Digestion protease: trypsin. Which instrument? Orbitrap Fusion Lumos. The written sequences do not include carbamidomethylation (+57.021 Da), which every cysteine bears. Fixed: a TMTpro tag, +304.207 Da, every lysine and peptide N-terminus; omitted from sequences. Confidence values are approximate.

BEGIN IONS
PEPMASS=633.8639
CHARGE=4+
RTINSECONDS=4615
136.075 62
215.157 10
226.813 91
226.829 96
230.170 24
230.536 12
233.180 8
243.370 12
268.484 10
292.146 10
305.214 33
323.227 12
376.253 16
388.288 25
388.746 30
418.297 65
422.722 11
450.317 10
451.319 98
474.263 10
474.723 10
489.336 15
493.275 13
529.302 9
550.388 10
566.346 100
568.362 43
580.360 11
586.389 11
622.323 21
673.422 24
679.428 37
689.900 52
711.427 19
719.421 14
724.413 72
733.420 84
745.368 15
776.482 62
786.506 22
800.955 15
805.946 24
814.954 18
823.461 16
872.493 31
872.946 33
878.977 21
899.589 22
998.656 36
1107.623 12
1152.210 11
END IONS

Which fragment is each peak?
y1 = 451.32, y2 = 566.35, y3 = 679.43, y4 = 776.48, y4^2 = 388.75, b1 = 418.30, b3 = 586.39, b4 = 673.42, b5 = 786.51, b6 = 899.59, b7 = 998.66, b8^2 = 568.36, b10^2 = 689.90, b11^2 = 733.42, b12^2 = 814.95, b13^2 = 878.98, b11-H2O^2 = 724.41, b12-H2O^2 = 805.95, imm Y = 136.08, whole tag = 305.21

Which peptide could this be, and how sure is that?
LPASILVHENSYQPLDK
How sure: confident

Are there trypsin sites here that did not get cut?
Missed sites: 0.